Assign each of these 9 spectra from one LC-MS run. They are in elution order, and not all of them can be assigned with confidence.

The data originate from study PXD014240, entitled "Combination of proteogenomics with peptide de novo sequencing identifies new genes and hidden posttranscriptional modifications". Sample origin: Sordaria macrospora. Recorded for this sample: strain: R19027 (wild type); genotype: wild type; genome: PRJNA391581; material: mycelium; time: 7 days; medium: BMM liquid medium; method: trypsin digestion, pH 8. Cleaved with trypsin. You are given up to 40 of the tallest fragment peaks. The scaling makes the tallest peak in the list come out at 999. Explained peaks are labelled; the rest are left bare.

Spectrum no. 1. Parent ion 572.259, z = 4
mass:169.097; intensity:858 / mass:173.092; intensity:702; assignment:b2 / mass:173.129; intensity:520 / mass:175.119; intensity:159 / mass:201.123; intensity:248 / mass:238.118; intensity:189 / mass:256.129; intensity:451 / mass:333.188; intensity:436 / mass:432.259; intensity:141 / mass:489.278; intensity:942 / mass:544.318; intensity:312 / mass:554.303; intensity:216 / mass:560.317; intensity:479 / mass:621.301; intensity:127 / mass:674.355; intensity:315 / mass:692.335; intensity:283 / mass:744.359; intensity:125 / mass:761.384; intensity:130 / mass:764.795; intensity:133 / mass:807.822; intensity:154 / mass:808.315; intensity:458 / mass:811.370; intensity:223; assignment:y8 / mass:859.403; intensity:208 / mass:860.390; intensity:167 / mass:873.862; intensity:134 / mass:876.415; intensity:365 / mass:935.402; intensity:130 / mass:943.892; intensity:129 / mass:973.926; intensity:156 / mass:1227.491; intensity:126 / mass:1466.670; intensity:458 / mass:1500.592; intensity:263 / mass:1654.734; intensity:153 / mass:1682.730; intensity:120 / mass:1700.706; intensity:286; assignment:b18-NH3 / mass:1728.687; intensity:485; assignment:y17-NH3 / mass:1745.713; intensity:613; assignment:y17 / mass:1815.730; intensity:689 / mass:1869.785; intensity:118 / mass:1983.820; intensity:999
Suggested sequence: ATPASLSGEDHTNGHANGHADNL
Certainty: weak
Other contenders: none close

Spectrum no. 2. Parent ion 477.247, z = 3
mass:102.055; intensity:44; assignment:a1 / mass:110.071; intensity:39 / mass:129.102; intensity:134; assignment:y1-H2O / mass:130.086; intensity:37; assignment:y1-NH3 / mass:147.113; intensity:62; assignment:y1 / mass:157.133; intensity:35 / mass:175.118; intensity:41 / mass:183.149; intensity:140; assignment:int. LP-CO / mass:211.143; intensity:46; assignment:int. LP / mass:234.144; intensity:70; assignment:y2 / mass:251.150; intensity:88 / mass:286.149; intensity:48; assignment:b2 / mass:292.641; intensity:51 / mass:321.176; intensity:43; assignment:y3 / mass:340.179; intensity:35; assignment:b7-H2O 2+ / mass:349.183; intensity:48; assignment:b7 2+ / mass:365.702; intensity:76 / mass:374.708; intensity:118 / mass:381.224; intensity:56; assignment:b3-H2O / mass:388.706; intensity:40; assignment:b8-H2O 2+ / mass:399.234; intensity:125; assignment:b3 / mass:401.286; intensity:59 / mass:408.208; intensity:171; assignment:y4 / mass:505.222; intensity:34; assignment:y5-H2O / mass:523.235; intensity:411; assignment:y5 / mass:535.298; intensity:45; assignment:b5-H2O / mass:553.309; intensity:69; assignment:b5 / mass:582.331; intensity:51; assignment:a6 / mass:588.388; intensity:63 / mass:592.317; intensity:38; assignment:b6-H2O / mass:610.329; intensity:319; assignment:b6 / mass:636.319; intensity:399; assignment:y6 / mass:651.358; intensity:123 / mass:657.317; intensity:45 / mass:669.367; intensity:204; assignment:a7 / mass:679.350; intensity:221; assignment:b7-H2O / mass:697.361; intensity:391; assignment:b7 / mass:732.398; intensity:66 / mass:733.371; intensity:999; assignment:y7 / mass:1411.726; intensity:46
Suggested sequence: ERLPGGSPLDSSSK
Certainty: very strong
Other contenders: none close

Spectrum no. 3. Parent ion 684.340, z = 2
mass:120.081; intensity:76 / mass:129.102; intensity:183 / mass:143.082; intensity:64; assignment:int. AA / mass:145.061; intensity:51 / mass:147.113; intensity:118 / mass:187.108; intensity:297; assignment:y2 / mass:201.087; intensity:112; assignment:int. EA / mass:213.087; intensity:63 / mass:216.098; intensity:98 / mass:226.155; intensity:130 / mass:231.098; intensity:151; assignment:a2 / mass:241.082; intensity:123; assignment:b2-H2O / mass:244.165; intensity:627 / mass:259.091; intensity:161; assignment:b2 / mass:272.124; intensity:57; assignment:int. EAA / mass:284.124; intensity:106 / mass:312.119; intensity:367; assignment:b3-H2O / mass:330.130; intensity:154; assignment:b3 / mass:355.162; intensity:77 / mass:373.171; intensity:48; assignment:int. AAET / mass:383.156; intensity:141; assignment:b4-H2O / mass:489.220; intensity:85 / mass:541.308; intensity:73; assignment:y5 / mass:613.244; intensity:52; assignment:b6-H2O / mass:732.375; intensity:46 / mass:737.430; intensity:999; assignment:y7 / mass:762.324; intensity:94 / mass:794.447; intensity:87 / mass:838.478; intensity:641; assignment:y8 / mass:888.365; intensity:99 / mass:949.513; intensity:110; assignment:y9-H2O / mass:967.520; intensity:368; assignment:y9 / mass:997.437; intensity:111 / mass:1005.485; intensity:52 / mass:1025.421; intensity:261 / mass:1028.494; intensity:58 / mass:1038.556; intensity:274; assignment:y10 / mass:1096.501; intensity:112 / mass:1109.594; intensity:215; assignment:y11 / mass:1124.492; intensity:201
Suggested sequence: EEAAETPVRPTPA
Certainty: strong
Other contenders: none close

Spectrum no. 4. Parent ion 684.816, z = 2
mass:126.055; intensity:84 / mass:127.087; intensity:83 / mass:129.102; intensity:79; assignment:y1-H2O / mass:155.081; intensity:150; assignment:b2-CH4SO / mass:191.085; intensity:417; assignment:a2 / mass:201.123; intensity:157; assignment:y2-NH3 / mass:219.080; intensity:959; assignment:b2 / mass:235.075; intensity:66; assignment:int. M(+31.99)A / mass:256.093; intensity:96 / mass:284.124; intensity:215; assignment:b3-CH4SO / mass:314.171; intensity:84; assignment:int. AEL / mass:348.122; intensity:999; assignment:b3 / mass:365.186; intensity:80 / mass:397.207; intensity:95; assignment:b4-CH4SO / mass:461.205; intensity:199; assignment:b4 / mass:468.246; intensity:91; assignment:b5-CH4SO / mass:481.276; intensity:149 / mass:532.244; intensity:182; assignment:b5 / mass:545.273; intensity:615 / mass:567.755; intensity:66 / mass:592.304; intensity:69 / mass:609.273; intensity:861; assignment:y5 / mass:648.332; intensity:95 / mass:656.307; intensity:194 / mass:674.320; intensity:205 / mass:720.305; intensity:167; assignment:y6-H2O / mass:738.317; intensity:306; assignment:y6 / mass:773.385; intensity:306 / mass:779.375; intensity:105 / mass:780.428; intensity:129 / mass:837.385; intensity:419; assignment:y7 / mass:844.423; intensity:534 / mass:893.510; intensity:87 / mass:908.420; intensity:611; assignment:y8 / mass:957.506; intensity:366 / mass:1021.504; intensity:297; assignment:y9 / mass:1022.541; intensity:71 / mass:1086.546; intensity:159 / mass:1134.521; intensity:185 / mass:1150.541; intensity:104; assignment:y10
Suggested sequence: M(+15.99)AELAVEPMM(+31.99)AK
Certainty: weak
Other contenders: M(+15.99)AELAVEPM(+31.99)MAK - very weak

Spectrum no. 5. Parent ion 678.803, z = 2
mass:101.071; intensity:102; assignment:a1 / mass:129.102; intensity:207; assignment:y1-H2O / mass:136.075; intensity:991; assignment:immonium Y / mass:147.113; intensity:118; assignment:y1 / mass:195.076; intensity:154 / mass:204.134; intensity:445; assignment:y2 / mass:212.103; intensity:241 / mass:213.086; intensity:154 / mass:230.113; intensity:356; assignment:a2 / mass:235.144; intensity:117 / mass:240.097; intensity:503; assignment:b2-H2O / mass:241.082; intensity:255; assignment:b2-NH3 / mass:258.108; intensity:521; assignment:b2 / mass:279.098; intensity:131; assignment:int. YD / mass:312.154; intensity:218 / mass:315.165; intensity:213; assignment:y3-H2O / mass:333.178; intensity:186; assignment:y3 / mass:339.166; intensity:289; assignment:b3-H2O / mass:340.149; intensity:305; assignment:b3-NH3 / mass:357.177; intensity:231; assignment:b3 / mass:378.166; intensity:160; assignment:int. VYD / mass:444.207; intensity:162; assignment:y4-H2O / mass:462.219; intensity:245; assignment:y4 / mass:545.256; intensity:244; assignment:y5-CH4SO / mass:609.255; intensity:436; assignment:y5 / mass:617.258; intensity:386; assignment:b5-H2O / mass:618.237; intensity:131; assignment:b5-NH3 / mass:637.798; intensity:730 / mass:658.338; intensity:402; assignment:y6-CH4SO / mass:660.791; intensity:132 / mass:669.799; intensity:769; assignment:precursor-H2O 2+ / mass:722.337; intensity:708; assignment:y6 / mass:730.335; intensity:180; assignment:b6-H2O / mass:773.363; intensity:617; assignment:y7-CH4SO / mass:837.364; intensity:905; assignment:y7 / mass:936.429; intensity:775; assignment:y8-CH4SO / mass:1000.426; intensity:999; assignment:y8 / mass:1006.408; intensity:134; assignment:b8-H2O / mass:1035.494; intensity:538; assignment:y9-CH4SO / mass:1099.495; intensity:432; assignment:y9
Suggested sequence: QEVYDLM(+15.99)EEGK
Certainty: very strong
Other contenders: none close

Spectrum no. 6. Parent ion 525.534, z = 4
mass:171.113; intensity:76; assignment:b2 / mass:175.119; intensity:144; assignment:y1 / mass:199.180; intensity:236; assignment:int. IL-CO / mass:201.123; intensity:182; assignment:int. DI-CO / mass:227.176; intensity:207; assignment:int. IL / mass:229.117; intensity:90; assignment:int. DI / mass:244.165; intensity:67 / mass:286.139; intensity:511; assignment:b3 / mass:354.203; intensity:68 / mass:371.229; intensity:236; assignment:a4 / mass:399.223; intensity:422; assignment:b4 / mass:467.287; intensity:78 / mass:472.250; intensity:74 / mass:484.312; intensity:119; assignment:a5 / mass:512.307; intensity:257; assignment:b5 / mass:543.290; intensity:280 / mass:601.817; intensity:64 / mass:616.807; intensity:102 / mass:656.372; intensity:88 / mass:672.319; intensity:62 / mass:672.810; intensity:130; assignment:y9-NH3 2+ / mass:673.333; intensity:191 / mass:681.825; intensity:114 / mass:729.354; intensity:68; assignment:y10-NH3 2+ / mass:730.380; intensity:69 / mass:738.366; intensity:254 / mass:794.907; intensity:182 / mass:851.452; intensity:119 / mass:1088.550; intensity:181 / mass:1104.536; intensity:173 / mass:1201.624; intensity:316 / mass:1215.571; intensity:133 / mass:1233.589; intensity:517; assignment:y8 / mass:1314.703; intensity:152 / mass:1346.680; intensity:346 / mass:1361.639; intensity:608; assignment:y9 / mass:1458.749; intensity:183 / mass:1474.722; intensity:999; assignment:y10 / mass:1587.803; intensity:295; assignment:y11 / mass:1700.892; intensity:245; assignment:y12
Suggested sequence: LGDILILQGRPC(+305.07)QVIR
Certainty: moderate
Other contenders: none close

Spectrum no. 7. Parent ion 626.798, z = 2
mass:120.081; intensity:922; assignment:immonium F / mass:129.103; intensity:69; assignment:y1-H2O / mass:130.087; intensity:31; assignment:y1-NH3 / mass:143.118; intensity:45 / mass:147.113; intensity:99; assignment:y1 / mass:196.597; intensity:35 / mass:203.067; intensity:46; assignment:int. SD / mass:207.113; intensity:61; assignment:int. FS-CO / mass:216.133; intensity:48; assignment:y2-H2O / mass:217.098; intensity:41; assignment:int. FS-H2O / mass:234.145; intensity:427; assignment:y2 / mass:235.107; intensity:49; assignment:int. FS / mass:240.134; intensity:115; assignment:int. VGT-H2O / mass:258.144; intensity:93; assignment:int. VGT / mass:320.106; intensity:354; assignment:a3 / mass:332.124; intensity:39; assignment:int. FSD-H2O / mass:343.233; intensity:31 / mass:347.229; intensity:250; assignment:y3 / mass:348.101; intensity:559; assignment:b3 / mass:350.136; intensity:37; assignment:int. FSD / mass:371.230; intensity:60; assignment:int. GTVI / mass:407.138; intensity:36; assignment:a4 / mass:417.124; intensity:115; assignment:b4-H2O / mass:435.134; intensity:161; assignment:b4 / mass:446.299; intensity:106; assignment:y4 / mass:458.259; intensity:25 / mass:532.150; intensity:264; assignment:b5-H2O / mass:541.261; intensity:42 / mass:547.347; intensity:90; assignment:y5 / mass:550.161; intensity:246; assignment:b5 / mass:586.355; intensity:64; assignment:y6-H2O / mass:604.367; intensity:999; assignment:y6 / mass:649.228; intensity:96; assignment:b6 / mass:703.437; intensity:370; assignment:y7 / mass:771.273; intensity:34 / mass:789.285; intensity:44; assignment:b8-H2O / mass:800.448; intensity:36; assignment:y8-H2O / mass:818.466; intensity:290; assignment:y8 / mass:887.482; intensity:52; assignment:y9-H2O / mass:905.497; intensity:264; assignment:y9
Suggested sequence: C(+39.99)GFSDVGTVISK
Certainty: moderate
Other contenders: none close

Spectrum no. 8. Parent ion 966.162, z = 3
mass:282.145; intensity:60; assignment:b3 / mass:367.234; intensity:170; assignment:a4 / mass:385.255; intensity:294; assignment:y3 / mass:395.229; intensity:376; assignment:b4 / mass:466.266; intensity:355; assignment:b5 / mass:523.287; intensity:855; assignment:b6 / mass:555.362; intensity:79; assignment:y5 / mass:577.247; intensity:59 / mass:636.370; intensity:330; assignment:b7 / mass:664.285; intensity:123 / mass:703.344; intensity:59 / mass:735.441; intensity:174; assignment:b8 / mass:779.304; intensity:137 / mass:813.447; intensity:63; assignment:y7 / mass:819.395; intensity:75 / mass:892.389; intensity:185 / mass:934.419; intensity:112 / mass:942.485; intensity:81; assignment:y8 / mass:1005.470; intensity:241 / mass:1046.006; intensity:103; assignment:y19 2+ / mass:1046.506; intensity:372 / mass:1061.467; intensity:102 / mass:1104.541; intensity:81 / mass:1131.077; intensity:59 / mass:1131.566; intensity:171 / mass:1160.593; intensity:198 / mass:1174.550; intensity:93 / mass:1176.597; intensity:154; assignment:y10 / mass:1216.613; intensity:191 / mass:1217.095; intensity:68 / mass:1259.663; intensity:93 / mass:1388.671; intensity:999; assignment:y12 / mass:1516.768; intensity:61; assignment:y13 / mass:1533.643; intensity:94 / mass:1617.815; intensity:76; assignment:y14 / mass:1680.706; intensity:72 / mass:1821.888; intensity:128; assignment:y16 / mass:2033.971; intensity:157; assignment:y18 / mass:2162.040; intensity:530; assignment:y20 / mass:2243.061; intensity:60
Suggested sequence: (-18.01)-EAVLAGLVAGPDGFTKPDYAEEEAVPLR
Certainty: moderate
Other contenders: none close

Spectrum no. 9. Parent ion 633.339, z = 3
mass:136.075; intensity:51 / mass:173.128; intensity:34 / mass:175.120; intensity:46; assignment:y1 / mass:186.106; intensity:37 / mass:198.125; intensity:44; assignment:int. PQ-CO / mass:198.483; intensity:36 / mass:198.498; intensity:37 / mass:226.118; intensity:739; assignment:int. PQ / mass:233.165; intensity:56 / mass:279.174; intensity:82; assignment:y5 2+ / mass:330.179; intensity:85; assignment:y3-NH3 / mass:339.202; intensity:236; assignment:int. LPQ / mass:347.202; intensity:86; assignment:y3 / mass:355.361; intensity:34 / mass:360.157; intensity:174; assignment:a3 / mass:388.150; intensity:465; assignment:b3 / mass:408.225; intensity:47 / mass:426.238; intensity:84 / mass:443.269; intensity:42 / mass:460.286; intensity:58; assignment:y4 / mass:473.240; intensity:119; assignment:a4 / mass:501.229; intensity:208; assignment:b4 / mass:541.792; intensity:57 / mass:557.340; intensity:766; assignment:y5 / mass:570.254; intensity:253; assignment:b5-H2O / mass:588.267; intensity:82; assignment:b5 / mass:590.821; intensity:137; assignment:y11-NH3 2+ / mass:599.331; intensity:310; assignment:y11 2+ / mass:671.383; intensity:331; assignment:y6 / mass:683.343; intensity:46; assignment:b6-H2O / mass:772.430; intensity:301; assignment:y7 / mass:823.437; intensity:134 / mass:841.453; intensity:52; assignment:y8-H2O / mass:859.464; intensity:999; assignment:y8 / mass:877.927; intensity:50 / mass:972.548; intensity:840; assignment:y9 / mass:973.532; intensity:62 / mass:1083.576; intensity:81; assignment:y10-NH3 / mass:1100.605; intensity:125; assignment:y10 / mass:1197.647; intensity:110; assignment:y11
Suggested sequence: (-18.01)-EEFLSLPQISTNPLATR
Certainty: moderate
Other contenders: none close